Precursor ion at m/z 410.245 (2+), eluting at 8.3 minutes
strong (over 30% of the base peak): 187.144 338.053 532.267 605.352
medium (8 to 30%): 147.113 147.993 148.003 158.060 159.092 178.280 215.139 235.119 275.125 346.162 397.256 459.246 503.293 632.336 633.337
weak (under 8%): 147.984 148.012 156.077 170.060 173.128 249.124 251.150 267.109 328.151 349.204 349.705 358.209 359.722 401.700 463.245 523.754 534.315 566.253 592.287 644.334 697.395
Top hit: TLAHHLK (firm, 98%)
PTMs: none | Monoisotopic mass: 818.4763 Da | Intensity explained: 31% | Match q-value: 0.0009 | Precursor neutral mass: 818.475 Da | Specificity: one end was not made by the enzyme
Fragment ions: 147.113 [y_1]; 187.144 [a_2]; 215.139 [b_2]; 346.162 [internal AHH]; 359.722 [y_6²⁺]; 397.256 [y_3]; 459.246 [internal LAHH]; 534.315 [y_4]; 605.352 [y_5]

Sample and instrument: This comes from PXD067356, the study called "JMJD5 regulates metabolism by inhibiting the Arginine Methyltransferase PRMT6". Species in the dataset: Homo sapiens and Mus musculus. Enzyme used for proteolysis: trypsin. Fragmentation by HCD; spectra measured on Orbitrap Fusion Lumos.